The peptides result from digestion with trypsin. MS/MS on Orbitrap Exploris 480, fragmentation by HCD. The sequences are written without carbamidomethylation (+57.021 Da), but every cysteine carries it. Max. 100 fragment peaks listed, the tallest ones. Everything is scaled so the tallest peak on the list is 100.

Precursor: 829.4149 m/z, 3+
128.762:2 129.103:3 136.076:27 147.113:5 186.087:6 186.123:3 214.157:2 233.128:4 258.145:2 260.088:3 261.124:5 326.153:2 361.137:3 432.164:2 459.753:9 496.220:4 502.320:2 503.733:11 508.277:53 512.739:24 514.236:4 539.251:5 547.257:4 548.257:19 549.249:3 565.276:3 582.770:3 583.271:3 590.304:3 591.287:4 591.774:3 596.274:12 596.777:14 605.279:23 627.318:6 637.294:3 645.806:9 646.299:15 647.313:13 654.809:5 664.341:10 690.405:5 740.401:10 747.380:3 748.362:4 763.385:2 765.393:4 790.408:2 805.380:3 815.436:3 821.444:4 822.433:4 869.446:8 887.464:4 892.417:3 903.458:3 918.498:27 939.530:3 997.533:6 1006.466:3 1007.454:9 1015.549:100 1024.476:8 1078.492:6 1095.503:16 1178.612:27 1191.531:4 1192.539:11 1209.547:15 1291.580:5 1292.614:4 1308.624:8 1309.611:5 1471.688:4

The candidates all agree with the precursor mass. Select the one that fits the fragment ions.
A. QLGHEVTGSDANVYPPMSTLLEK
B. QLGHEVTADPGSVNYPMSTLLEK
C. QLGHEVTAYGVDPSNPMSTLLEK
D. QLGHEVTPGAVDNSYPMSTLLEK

QLGHEVTGSDANVYPPMSTLLEK (A). The b and y ions that match come to 21 for A, 11 for B, 9 for C and 9 for D.

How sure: 99%
Identified fragments:
y1-H2O+	129.103
imm(Y)	136.076
y1+	147.113
int. AN	186.087
a2+	214.157
int. YP-CO	233.128
y2-H2O+	258.145
int. GSD	260.088
int. YP	261.124
int. PPM	326.153
int. TGSD	361.137
y8++	459.753
y4+	502.320
b10-H2O++	503.733
y9++	508.277
b10++	512.739
int. PPMST	514.236
b11-H2O++	539.251
b5-H2O+	547.257
b11++	548.257
b5+	565.276
b12-H2O++	596.274
b12-H2O++ M+1	596.777
b12++	605.279
int. PPMSTL	627.318
b13-H2O++	645.806
b13-NH3++	646.299
b6-NH3+	647.313
b13++	654.809
b6+	664.341
y6+	690.405
b7-H2O+	747.380
b7-NH3+	748.362
b7+	765.393
b8-NH3+	805.380
y7+	821.444
b9-NH3+	892.417
y8+	918.498
y9-H2O+	997.533
b10-H2O+	1006.466
y9+	1015.549
b10+	1024.476
b11+	1095.503
y10+	1178.612
b12-H2O+	1191.531
b12+	1209.547
b13+	1308.624
b14+	1471.688